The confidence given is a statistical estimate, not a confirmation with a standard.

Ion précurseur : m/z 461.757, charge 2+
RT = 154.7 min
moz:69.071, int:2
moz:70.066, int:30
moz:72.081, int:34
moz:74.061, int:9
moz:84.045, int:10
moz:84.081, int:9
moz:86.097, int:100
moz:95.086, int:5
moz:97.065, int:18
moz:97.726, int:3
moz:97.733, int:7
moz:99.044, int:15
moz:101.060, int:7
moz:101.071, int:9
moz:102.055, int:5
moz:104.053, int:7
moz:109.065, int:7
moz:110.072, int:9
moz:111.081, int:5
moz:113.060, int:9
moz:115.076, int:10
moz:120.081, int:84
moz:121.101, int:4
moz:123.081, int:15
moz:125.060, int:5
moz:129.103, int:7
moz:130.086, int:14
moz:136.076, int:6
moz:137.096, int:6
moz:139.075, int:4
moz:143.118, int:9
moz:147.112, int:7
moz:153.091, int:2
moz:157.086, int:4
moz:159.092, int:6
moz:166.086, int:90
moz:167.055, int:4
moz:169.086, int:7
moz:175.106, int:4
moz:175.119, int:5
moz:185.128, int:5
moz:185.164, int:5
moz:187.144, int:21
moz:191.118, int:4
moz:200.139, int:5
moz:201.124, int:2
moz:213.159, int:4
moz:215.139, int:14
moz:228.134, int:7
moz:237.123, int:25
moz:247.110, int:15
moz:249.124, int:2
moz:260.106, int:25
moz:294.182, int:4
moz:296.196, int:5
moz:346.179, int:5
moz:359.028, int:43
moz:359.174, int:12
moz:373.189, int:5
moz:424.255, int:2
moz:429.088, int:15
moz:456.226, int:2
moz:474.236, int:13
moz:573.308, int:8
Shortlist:
1) TLMQVLAF - 98%
Molecular formula: C43H71N9O11S; Matched intensity: 59%; Bonds covered: 6 of 7; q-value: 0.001
Explained peaks: 86.10 (imm(L/I)), 166.09 (y1), 120.08 (imm(F)), 72.08 (imm(V)), 260.11 (internal MQ), 237.12 (y2), 187.14 (a2), 215.14 (b2), 474.24 (b4), 359.17 (internal MQV), 84.05 (imm(Q-NH3)), 74.06 (a1), 101.07 (imm(Q)), 573.31 (b5), 104.05 (imm(M)), 228.13 (internal QV), 373.19 (internal LMQ), 185.16 (internal VL-CO), 346.18 (b3), 200.14 (internal QV-CO), 185.13 (internal LA), 213.16 (internal VL), 456.23 (b4-H2O)

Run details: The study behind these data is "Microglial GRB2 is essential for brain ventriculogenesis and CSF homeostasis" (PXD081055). The sample was taken from Mus musculus. The sample: material: whole brain; genotype: wild type (Grb2 fl/fl control). Protease used: trypsin. These are HCD spectra acquired on Q Exactive Plus.